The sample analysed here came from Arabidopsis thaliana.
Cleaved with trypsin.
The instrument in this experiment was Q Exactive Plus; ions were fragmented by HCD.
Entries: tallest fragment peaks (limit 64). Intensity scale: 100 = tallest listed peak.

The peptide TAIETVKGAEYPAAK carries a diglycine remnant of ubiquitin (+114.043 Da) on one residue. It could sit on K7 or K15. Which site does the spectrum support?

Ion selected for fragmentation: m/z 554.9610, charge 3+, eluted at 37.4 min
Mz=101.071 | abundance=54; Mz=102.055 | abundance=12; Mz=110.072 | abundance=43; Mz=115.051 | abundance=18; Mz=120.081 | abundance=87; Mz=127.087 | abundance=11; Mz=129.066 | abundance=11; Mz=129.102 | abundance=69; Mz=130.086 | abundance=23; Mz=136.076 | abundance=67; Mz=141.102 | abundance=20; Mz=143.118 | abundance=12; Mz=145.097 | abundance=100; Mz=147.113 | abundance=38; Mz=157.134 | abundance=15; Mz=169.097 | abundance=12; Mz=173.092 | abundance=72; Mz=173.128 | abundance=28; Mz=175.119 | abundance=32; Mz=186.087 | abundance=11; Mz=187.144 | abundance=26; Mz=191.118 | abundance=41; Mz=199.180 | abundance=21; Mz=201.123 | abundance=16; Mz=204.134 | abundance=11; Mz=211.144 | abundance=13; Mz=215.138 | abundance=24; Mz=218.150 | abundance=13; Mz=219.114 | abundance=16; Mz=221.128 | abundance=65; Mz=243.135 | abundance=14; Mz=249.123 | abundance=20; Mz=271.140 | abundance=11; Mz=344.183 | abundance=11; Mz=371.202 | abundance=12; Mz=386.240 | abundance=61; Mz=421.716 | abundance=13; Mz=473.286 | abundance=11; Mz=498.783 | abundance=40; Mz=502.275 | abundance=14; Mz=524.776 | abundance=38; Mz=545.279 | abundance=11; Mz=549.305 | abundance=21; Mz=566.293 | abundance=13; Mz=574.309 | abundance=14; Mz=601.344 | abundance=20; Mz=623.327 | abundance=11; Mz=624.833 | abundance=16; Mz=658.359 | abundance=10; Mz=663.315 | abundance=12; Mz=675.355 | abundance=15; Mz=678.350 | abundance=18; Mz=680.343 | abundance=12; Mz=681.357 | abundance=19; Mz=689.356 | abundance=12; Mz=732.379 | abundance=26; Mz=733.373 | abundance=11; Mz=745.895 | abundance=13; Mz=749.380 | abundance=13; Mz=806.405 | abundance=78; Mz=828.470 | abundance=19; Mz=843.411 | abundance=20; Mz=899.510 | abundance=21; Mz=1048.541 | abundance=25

y1 at 147.113, y4 at 386.240 and y8 at 806.405 can be explained by K7 but not by K15. Localized to K7: TAIETVK[GG]GAEYPAAK.

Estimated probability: 99%
Fragment matches:
mz,ion
145.097,y3^2
806.405,y8
173.092,b2
129.102,y1-H2O
136.076,imm(Y)
386.240,y4
524.776,y9^2
147.113,y1
1048.541,y9
130.086,y1-NH3
549.305,y5
678.350,y6
624.833,y11^2
201.123,y2-NH3
574.309,y10^2
218.150,y2
749.380,y7
745.895,y13^2
689.356,y12^2
102.055,imm(E)
371.202,internal-K[GG]GA
680.343,y12-H2O^2
344.183,internal-IET